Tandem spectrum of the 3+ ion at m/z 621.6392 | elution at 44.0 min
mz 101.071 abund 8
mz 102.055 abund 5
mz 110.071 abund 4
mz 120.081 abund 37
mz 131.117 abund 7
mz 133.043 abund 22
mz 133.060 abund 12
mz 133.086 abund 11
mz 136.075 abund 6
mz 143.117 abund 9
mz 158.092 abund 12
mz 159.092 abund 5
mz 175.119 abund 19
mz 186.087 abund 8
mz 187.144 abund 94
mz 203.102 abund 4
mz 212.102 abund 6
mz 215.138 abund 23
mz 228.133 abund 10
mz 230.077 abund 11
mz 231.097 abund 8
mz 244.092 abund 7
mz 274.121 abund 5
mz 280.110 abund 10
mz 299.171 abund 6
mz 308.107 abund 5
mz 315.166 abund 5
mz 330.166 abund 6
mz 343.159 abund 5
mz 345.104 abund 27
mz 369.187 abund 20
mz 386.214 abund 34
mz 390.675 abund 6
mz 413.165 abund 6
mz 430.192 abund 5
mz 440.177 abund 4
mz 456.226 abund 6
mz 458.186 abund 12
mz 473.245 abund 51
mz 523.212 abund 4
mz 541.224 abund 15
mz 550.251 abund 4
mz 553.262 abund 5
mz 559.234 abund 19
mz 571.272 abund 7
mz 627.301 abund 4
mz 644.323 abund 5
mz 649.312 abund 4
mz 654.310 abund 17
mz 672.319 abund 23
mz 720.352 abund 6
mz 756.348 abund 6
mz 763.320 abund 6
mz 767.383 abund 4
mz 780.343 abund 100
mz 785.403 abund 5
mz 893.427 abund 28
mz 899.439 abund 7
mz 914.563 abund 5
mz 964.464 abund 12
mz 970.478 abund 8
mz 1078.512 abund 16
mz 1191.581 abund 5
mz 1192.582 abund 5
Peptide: TLDGGDIINALC[+57.0215]FSPNR
ID confidence: near certain
Mods: carbamidomethylation on C12
Molecular formula: C79H127N23O27S
Calculated mass: 1861.8992 Da
Share of listed intensity explained: 80%
Backbone bonds with an ion: 11 of 16
Species: Homo sapiens
Ion assignments:
immonium F: 120.08
immonium C(cam): 133.04
y1-NH3: 158.09
y1: 175.12
NA internal: 186.09
a2: 187.14
PN internal: 212.10
b2: 215.14
IN internal: 228.13
DGG internal: 230.08
LC[+57.0215] internal: 274.12
C[+57.0215]F-CO internal: 280.11
INA internal: 299.17
C[+57.0215]F internal: 308.11
b3: 330.17
LDGG internal: 343.16
DGGD internal: 345.10
y3-NH3: 369.19
y3: 386.21
y6 2+: 390.68
y4: 473.25
b6-H2O: 541.22
b6: 559.23
y11-NH3 2+: 644.32
b7-H2O: 654.31
b7: 672.32
y6-NH3: 763.32
y6: 780.34
b8: 785.40
y7: 893.43
b9: 899.44
y8: 964.46
b10: 970.48
y9: 1078.51
y10: 1191.58
y10 isotope: 1192.58

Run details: Species: Homo sapiens. Fragmentation was carried out by HCD.